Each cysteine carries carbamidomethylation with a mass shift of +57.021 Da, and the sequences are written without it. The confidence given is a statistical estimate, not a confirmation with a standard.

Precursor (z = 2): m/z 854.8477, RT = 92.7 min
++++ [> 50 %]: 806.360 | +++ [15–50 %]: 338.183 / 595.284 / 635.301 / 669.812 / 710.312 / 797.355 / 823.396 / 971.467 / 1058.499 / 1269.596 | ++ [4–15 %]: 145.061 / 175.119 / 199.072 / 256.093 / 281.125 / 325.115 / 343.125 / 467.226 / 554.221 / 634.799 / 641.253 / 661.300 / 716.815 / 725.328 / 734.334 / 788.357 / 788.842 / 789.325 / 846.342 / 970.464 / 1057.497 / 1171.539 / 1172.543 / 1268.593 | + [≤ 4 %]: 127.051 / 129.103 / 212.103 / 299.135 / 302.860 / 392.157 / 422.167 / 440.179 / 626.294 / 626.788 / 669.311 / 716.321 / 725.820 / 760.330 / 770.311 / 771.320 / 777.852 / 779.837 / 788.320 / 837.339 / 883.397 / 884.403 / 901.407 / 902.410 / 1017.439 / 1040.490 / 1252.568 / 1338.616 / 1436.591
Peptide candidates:
#1 GSES(ph)PNSFLDQEYR (confident, 99%)
Elemental formula: C69H102N19O30P
Precursor mass error: +1.8 ppm
Share of listed intensity explained: 37%
Bonds covered: 11 of 13
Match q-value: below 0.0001
From protein: Connector enhancer of kinase suppressor of ras 2 (CNKSR2, Q8WXI2)
Residues: 387-400
Fragment annotation:
m/z 127.05: b2-H2O
m/z 145.06: b2
m/z 175.12: y1
m/z 212.10: int(PN)
m/z 256.09: b3-H2O
m/z 281.13: int(PNS-H2O)
m/z 299.14: int(PNS)
m/z 338.18: y2
m/z 343.13: b4-H3PO4
m/z 440.18: b5-H3PO4
m/z 467.23: y3
m/z 554.22: b6-H3PO4
m/z 595.28: y4
m/z 634.80: y10++
m/z 641.25: b7-H3PO4
m/z 669.31: y11-H3PO4++
m/z 710.31: y5
m/z 788.32: b8-H3PO4
m/z 823.40: y6
m/z 846.34: precursor-NH3++
m/z 901.41: b9-H3PO4
m/z 902.41: b9-H3PO4 M+1
m/z 970.46: y7
m/z 1057.50: y8
m/z 1171.54: y9
m/z 1268.59: y10
m/z 1436.59: b13-H3PO4

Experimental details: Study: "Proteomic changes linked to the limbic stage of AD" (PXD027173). The biological material was derived from Homo sapiens. The sample: material: brain tissue, entorhinal cortex; clinical group: Alzheimer's disease (Braak stage III-IV); extract: Fe(III)-IMAC phosphopeptide enrichment. The protein sample was treated with trypsin for digestion. Measured on Q Exactive HF (HCD).